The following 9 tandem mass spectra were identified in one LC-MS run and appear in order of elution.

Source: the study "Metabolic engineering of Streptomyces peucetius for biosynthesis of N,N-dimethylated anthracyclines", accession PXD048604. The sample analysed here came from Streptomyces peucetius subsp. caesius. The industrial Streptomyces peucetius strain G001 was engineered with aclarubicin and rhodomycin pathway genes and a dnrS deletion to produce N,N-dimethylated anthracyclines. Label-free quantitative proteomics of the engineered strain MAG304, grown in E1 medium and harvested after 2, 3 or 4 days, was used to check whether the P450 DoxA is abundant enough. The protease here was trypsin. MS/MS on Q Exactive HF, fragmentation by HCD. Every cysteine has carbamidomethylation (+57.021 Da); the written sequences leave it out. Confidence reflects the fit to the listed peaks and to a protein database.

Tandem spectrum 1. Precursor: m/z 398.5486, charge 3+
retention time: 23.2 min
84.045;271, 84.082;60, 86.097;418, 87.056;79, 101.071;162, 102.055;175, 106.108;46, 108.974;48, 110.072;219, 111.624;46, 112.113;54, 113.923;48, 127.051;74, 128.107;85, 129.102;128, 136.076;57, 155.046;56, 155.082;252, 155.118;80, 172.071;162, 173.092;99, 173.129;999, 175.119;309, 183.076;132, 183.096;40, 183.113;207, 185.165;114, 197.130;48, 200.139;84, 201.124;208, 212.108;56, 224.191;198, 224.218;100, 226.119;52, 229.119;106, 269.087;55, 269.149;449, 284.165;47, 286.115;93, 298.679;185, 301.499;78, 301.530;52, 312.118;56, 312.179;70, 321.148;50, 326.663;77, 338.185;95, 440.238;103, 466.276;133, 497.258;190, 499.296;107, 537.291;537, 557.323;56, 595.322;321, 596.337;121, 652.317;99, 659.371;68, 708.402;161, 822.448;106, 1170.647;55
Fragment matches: 84.045 Imm-E-H2O | 84.082 Imm-K-NH3 | 86.097 Imm-L/I | 87.056 Imm-N | 102.055 Imm-E | 136.076 Imm-Y | 173.129 a2+ | 175.119 y1+ | 183.113 b2-H2O+ | 201.124 b2+ | 286.115 internal-GNN | 338.185 y2+ | 466.276 y3+ | 497.258 y8++ | 595.322 y4+ | 708.402 y5+ | 822.448 y6+
Proposed sequence: TVGNNIEKYR 99%
Intensity explained: 45%

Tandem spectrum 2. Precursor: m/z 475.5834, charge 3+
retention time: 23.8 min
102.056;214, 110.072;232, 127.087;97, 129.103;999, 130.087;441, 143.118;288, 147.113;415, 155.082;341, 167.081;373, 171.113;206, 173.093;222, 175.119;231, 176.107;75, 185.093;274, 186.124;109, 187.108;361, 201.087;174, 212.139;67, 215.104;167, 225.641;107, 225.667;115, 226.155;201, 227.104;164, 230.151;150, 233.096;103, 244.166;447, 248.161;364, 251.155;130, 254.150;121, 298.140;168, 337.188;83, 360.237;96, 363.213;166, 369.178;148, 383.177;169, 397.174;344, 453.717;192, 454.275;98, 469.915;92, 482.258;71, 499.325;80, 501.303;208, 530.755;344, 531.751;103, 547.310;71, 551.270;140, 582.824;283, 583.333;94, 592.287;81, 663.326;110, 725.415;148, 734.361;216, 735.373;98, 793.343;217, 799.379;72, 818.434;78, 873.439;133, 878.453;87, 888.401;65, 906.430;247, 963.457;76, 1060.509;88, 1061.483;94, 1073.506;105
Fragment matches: 102.056 a1+ | 110.072 Imm-H | 129.103 y1-H2O+ | 130.087 y1-NH3+ | 147.113 y1+ | 230.151 y2-H2O+ | 233.096 a2+ | 248.161 y2+ | 251.155 y5++ | 254.150 internal-PGV | 363.213 y7-H2O++ | 397.174 b7-H2O++ | 453.717 b8-H2O++ | 501.303 y5+ | 530.755 b10-H2O++ | 547.310 y10++ | 582.824 y11++ | 725.415 y7-H2O+ | 793.343 b7-H2O+ | 906.430 b8-H2O+ | 1060.509 b10-H2O+ | 1061.483 b10-NH3+
Proposed sequence: EMAHRGELPGVTK 90%
Intensity explained: 46%

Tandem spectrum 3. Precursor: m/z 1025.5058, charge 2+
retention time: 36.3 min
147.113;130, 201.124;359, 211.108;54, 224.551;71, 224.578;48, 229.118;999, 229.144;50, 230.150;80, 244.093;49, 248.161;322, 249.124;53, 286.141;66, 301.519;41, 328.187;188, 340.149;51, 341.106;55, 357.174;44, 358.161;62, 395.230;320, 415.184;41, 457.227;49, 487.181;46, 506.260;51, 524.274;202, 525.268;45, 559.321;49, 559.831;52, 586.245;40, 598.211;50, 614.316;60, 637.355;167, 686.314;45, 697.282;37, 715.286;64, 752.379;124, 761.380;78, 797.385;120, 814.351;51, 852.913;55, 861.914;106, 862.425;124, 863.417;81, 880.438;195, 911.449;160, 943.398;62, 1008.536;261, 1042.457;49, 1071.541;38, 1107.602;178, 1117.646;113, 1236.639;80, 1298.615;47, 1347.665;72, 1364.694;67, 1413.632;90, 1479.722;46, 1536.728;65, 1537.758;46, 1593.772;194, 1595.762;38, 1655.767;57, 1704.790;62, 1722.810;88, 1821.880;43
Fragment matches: 147.113 y1+ | 201.124 a2+ | 211.108 b2-H2O+ | 229.118 b2+ | 230.150 y2-H2O+ | 244.093 internal-DQ | 248.161 y2+ | 249.124 internal-FT | 286.141 internal-VEG | 328.187 b3+ | 340.149 internal-EVE-H2O | 357.174 internal-QEV | 358.161 internal-EVE | 395.230 y3+ | 415.184 internal-EVEG | 457.227 b4+ | 506.260 y4-H2O+ | 524.274 y4+ | 637.355 y5+ | 752.379 y6+ | 797.385 y14++ | 814.351 b8+ | 852.913 y15-H2O++ | 861.914 y15++ | 862.425 y7-H2O+ | 863.417 y7-NH3+ | 880.438 y7+ | 911.449 y16++ | 943.398 b9+ | 1008.536 y8+ | 1042.457 b10+ | 1107.602 y9+ | 1236.639 y10+ | 1298.615 b12+ | 1347.665 y11-NH3+ | 1364.694 y11+ | 1413.632 b13+ | 1479.722 y12+ | 1536.728 y13+ | 1593.772 y14+ | 1655.767 b15+ | 1704.790 y15-H2O+ | 1722.810 y15+ | 1821.880 y16+
Proposed sequence: VEVEGGDQEVKQDIEFTK 99%
Intensity explained: 84%

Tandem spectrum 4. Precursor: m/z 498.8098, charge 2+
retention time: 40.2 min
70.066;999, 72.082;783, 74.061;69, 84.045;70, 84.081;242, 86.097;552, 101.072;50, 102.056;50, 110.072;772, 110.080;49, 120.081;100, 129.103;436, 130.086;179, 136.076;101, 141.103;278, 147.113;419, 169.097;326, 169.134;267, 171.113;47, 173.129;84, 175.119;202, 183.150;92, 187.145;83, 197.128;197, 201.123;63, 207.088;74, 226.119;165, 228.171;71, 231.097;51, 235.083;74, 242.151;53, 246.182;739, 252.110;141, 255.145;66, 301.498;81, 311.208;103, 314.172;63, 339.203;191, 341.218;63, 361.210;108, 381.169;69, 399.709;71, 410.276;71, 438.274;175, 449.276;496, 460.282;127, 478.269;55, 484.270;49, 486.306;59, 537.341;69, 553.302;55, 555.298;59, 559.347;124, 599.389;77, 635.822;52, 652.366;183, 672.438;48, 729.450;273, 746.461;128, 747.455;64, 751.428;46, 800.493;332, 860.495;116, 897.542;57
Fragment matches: 70.066 Imm-P | 72.082 Imm-V | 84.081 Imm-K-NH3 | 86.097 Imm-L/I | 129.103 y1-H2O+ | 130.086 y1-NH3+ | 141.103 internal-PA-CO | 147.113 y1+ | 169.097 internal-PA | 169.134 a2+ | 171.113 internal-GL | 197.128 b2+ | 226.119 internal-PAG | 228.171 y2-H2O+ | 242.151 internal-AGL | 246.182 y2+ | 314.172 internal-VVD | 339.203 internal-PAGL | 341.218 internal-AGLV | 361.210 y3+ | 410.276 a5+ | 438.274 b5+ | 449.276 y9++ | 460.282 y4+ | 537.341 b6+ | 559.347 y5+ | 672.438 y6+ | 729.450 y7+ | 751.428 b8+ | 800.493 y8+ | 897.542 y9+
Proposed sequence: VPAGLVVDVK 99%
Intensity explained: 70%
Another precursor seems to contribute: HNFLTLPR, 2+, precursor 499.28. Ions: 175.119 y1+ | 252.110 b2+ | 486.306 y4+ | 599.389 y5+ | 746.461 y6+ | 860.495 y7+

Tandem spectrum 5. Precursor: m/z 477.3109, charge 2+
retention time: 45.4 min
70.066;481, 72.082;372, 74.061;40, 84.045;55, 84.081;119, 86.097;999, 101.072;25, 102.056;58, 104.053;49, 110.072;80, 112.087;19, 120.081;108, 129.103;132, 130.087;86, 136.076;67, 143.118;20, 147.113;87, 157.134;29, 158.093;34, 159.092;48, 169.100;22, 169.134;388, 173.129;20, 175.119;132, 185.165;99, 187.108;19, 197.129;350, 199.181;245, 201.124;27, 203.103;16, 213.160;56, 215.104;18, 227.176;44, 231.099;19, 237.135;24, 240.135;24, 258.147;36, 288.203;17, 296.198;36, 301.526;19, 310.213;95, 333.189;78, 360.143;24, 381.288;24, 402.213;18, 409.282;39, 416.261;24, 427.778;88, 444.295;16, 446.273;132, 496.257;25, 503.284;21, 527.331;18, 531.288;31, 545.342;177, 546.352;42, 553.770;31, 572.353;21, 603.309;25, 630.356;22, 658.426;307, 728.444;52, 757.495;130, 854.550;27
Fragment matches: 70.066 Imm-P | 72.082 Imm-V | 86.097 Imm-L/I | 112.087 Imm-R-NH3 | 158.093 y1-NH3+ | 169.134 a2+ | 173.129 internal-LS-CO | 175.119 y1+ | 185.165 internal-VL-CO | 197.129 b2+ | 201.124 internal-LS | 213.160 internal-VL | 296.198 b3+ | 310.213 internal-PVL | 333.189 y3+ | 381.288 a4+ | 409.282 b4+ | 427.778 y8++ | 446.273 y4+ | 527.331 y5-H2O+ | 545.342 y5+ | 658.426 y6+ | 757.495 y7+ | 854.550 y8+
Proposed sequence: VPVLVLSAR 99%
Intensity explained: 69%

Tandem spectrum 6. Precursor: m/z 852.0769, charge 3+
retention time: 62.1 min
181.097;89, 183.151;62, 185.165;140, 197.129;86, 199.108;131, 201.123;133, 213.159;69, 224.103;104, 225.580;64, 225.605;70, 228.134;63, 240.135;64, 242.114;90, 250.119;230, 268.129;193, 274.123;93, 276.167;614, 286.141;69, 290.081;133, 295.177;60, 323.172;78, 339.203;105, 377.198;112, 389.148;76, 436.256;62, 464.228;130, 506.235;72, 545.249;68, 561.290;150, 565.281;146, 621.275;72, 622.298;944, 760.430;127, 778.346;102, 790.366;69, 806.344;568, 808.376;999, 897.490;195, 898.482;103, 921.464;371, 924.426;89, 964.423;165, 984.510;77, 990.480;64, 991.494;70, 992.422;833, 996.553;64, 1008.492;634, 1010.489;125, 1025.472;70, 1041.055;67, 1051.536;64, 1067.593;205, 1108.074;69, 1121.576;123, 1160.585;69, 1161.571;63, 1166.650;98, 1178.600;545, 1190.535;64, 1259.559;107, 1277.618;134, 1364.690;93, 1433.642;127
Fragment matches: 181.097 internal-PT-H2O | 199.108 internal-PT | 201.123 internal-LS | 224.103 y4-NH3++ | 268.129 internal-PTS-H2O | 286.141 internal-PTS | 377.198 y3+ | 464.228 y4+ | 506.235 b4+ | 545.249 b9++ | 561.290 y10++ | 565.281 y5+ | 622.298 y6+ | 778.346 a7+ | 790.366 y7-H2O+ | 806.344 b7+ | 808.376 y7+ | 921.464 y8+ | 964.423 a8+ | 990.480 y9-H2O+ | 992.422 b8+ | 1008.492 y9+ | 1121.576 y10+ | 1160.585 y11-H2O+ | 1161.571 y11-NH3+ | 1178.600 y11+ | 1190.535 b10+ | 1259.559 b11-H2O+ | 1277.618 precursor++ | 1364.690 y13+ | 1433.642 b13+
Proposed sequence: YRADNGEWPTSVGLSLWGTSAMR 99%
Intensity explained: 67%

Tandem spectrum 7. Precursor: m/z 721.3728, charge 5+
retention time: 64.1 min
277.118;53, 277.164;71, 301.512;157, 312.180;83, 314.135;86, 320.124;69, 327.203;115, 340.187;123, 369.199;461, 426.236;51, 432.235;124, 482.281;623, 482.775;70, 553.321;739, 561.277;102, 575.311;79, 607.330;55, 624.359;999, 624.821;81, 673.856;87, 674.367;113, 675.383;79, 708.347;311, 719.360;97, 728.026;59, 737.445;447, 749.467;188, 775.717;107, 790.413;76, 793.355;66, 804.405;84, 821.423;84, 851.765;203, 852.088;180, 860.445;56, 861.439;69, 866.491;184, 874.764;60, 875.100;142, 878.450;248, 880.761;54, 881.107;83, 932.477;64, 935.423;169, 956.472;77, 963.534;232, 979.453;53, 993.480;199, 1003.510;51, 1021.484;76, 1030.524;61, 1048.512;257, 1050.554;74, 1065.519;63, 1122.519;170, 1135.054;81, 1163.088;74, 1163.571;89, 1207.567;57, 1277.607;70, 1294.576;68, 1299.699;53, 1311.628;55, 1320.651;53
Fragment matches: 277.164 y5++ | 312.180 y2+ | 314.135 internal-SPE | 340.187 internal-PEL | 369.199 y3+ | 426.236 b5+ | 482.281 y4+ | 553.321 y5+ | 607.330 y6-NH3+ | 624.359 y6+ | 673.856 b14++ | 737.445 y7+ | 775.717 b24+++ | 793.355 b8+ | 851.765 b26+++ | 866.491 y8+ | 880.761 b27+++ | 935.423 b10+ | 963.534 y9+ | 1048.512 b11+ | 1050.554 y10+ | 1163.088 b24++ | 1311.628 b27-H2O++ | 1320.651 b27++
Proposed sequence: SGPIADHDAALKAVADELAHDGLGLDSPELAAIGHR 90%
Intensity explained: 57%

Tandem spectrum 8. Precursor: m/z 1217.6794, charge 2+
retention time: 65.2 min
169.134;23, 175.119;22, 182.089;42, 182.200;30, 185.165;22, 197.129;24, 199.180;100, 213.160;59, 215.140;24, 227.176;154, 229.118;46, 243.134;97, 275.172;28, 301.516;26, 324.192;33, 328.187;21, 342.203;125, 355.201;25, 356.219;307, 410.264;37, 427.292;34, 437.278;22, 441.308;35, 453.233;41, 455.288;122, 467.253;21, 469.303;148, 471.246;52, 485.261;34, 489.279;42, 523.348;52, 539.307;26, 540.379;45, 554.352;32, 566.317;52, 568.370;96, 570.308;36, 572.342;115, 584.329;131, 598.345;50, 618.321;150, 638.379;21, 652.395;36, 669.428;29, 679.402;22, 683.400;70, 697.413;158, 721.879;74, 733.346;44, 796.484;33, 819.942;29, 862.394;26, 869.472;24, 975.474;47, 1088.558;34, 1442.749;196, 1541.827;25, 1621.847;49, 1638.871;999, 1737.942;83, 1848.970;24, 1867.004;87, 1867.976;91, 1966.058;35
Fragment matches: 169.134 internal-VP-CO | 175.119 y1+ | 185.165 internal-LV-CO | 197.129 internal-VP | 199.180 a2+ | 213.160 internal-LV | 215.140 internal-LE-CO | 227.176 b2+ | 229.118 internal-VE | 243.134 internal-LE | 324.192 internal-ELV-H2O | 328.187 internal-VEV | 342.203 internal-ELV | 355.201 internal-PEK | 356.219 b3+ | 441.308 a4+ | 455.288 internal-LELV | 469.303 b4+ | 471.246 internal-ELVE | 489.279 y4+ | 540.379 a5+ | 568.370 b5+ | 618.321 y5+ | 679.402 b6-H2O+ | 697.413 b6+ | 721.879 y12++ | 733.346 y6+ | 796.484 b7+ | 819.942 y14++ | 862.394 y7+ | 869.472 y15++ | 975.474 y8+ | 1088.558 y9+ | 1442.749 y12+ | 1541.827 y13+ | 1621.847 y14-NH3+ | 1638.871 y14+ | 1737.942 y15+ | 1848.970 y16-H2O+ | 1966.058 y17+
Proposed sequence: LLELVEVPVPEKLLEDEVNTR 99%
Intensity explained: 76%

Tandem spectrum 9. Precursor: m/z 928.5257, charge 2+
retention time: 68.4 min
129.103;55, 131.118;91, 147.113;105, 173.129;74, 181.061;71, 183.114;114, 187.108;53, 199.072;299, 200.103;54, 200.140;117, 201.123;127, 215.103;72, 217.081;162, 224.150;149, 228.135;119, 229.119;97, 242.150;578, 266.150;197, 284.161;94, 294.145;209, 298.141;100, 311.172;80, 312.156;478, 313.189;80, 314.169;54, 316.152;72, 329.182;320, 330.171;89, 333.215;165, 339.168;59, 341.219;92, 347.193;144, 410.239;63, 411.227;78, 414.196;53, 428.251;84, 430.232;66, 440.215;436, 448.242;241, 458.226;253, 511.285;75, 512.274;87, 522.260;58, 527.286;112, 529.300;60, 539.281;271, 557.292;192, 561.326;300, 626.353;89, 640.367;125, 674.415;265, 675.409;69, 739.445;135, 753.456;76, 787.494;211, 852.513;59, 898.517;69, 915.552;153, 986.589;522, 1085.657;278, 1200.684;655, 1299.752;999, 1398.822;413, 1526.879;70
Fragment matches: 129.103 y1-H2O+ | 147.113 y1+ | 173.129 internal-SL-CO | 183.114 internal-SL-H2O | 187.108 internal-SV | 199.072 b2-H2O+ | 200.103 internal-AQ | 200.140 internal-QV-CO | 201.123 internal-SL | 215.103 internal-VD | 217.081 b2+ | 228.135 internal-QV | 229.119 internal-LD | 242.150 internal-LQ | 298.141 internal-LDS-H2O | 311.172 internal-SLQ-H2O | 312.156 b3-H2O+ | 313.189 internal-AQL | 314.169 internal-VVD | 316.152 internal-LDS | 329.182 internal-SLQ | 330.171 b3+ | 333.215 y3+ | 341.219 internal-LQV | 414.196 internal-DVAQ | 428.251 internal-SLQV | 430.232 y4-H2O+ | 440.215 b4-H2O+ | 448.242 y4+ | 458.226 b4+ | 529.300 a5+ | 539.281 b5-H2O+ | 557.292 b5+ | 561.326 y5+ | 674.415 y6+ | 787.494 y7+ | 898.517 y8-NH3+ | 915.552 y8+ | 986.589 y9+ | 1085.657 y10+ | 1200.684 y11+ | 1299.752 y12+ | 1398.822 y13+ | 1526.879 y14+
Proposed sequence: ESLQVVDVAQLLLDSVK 99%
Intensity explained: 82%